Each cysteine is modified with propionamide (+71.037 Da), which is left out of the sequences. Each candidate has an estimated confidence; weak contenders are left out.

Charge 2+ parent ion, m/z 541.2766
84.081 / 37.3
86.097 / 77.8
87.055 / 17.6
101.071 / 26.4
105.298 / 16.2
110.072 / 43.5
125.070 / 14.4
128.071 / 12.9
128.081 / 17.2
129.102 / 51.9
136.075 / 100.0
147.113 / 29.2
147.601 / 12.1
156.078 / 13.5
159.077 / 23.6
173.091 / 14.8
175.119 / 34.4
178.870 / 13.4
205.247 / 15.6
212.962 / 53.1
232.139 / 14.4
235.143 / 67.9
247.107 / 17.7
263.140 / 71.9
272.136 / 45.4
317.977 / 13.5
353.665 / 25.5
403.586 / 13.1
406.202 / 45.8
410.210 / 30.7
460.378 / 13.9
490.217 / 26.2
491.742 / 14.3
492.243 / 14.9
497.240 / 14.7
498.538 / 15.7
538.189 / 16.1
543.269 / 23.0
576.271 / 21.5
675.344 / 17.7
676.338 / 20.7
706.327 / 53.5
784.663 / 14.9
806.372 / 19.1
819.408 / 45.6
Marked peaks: 175.119 y1 +R; 406.202 y4 +GSS; 543.269 y5 +H; 272.136 y5 2+; 706.327 y6 +Y; 353.665 y6 2+; 819.408 y7 +I; 410.210 y7 2+; 491.742 y8 2+ +Y; 263.140 b2 +VY; 676.338 b5 +IYH; 235.143 a2; 86.097 immonium L/I; 110.072 immonium H; 136.075 immonium Y; 492.243 y8 2+ isotope
Peptide: VYIYHGSSR 99%
PTMs: none
Theoretical neutral mass: 1080.5352 Da
Share of listed intensity explained: 55%
Source protein: Integrin alpha-3 (ITGA3, F1MMS9)
Measured neutral mass: 1080.539 Da
Order taken from the database: G6-S8

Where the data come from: The sample analysed here came from Bos taurus. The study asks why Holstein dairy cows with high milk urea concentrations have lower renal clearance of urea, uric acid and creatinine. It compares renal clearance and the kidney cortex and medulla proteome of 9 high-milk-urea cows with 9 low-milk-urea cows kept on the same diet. Experimental condition: strain: German Holstein; material: kidney cortex and medulla; medium: total mixed ration, 15% crude protein. Protease for the digest: trypsin. Instrument for these spectra: Q Exactive HF.